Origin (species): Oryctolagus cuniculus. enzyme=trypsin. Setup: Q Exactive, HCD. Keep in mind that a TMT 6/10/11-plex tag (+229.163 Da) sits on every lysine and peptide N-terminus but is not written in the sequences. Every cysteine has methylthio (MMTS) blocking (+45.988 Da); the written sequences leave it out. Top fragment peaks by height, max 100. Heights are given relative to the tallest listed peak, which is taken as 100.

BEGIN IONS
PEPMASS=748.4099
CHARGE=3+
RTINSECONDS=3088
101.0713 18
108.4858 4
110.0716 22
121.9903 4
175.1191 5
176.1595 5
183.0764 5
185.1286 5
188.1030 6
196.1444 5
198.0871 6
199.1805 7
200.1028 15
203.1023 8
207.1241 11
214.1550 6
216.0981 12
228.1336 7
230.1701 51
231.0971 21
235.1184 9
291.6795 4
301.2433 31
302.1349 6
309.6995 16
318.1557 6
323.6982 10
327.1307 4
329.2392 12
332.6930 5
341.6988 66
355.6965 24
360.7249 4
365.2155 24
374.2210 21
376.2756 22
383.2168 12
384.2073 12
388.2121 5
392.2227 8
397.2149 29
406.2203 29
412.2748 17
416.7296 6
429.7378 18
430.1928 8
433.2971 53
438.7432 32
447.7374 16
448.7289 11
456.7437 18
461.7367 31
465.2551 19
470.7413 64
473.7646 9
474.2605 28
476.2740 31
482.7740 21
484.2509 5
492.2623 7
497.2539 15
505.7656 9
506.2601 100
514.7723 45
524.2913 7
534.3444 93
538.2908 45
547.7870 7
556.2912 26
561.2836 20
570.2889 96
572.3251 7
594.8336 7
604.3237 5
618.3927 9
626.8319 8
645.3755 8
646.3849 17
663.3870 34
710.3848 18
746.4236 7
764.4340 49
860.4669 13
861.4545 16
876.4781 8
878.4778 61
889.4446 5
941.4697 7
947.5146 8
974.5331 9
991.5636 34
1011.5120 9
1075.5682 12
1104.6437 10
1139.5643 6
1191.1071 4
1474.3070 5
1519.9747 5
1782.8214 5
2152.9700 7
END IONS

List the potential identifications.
{"VM[Oxidation]PHTEAQILNTETGK": "99%"}

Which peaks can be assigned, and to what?
| m/z | ion |
|---|---|
| 376.2756 | y1+ |
| 433.2971 | y2+ |
| 534.3444 | y3+ |
| 663.3870 | y4+ |
| 764.4340 | y5+ |
| 878.4778 | y6+ |
| 991.5636 | y7+ |
| 1104.6437 | y8+ |
| 329.2392 | b1+ |
| 476.2740 | b2+ |
| 710.3848 | b4+ |
| 355.6965 | b4++ |
| 406.2203 | b5++ |
| 470.7413 | b6++ |
| 1011.5120 | b7+ |
| 506.2601 | b7++ |
| 1139.5643 | b8+ |
| 570.2889 | b8++ |
| 626.8319 | b9++ |
| 645.3755 | y4-H2O+ |
| 746.4236 | y5-H2O+ |
| 860.4669 | y6-H2O+ |
| 861.4545 | y6-NH3+ |
| 974.5331 | y7-NH3+ |
| 412.2748 | b2-CH4SO+ |
| 646.3849 | b4-CH4SO+ |
| 397.2149 | b5-H2O++ |
| 876.4781 | b6-CH4SO+ |
| 461.7367 | b6-H2O++ |
| 947.5146 | b7-CH4SO+ |
| 497.2539 | b7-H2O++ |
| 1075.5682 | b8-CH4SO+ |
| 561.2836 | b8-H2O++ |
| 301.2433 | a1+ |
| 188.1030 | internal-NT-CO |
| 198.0871 | internal-NT-H2O |
| 200.1028 | internal-AQ |
| 203.1023 | internal-TE-CO |
| 207.1241 | internal-PH-CO |
| 216.0981 | internal-NT |
| 228.1336 | internal-LN |
| 231.0971 | internal-TE |
| 235.1184 | internal-PH |
| 302.1349 | internal-TEA |
| 430.1928 | internal-TEAQ |
| 101.0713 | Q immonium |
| 110.0716 | H immonium |
| 230.1701 | intact tag |